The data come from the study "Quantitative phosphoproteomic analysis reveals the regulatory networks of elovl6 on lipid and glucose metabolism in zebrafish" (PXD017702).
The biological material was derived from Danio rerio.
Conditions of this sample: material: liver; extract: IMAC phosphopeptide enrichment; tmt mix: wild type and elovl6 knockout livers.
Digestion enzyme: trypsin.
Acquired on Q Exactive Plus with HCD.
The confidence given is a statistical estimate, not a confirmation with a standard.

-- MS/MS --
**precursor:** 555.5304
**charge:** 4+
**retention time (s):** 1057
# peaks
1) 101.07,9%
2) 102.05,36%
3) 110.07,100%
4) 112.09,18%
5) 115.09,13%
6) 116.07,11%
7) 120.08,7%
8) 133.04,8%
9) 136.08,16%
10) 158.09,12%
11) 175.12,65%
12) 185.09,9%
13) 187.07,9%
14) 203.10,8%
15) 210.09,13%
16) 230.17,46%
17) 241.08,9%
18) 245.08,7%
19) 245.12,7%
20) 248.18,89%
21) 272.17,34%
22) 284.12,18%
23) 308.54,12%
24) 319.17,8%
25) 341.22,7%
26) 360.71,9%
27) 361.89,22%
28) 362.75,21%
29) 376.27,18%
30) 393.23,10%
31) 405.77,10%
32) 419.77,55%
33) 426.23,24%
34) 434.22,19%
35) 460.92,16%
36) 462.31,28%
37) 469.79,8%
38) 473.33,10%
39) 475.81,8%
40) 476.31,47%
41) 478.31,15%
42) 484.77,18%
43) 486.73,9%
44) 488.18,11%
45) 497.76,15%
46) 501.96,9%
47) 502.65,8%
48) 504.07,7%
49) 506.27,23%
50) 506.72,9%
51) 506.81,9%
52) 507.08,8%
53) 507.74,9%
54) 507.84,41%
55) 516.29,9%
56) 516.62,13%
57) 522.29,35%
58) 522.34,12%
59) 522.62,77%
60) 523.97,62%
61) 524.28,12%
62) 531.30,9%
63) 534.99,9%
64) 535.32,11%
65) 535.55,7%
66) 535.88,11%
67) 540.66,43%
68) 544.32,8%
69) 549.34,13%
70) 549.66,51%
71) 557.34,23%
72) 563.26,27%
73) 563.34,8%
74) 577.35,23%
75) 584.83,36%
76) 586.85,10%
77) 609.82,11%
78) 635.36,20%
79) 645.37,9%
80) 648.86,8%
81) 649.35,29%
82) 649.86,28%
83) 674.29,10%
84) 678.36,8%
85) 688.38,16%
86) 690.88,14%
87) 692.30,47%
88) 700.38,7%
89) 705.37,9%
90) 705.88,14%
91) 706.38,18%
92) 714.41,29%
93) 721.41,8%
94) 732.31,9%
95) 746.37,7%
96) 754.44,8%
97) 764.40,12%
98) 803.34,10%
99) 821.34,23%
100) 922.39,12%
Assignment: (+229.16)-K(+229.16)HNLC(+57.02)GETEEEQMR - 0.99
Modifications: a TMT 6/10/11-plex tag on the N-terminus, a TMT 6/10/11-plex tag on K1 and carbamidomethylation on C5 | Chemical formula: C85[13C]8H153N25[15N]2O31S2 | Calculated mass: 2218.0876 Da | Mass error: +2.2 ppm | Share of listed intensity explained: 34% | Bond coverage: 10 of 13 | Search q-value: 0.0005 | From protein: glutathione transferase (gstm.1, Q6PFJ6) | Residues: 83-96 | Measured neutral mass: 2218.092 Da
Annotated peaks: Q immonium 101.07 | E immonium 102.05 | H immonium 110.07 | R-NH3 immonium 112.09 | C(cam) immonium 133.04 | y1-NH3 158.09 | y1 175.12 | whole tag 230.17 | b2 2+ 362.75 | b3 2+ 419.77 | y3 434.22 | b4 2+ 476.31 | y4 563.26 | b6 2+ 584.83 | b7 2+ 649.35 | y5-H2O 674.29 | b8-H2O 2+ 690.88 | y5 692.30 | b9 2+ 764.40 | y6-H2O 803.34 | y6 821.34 | y7 922.39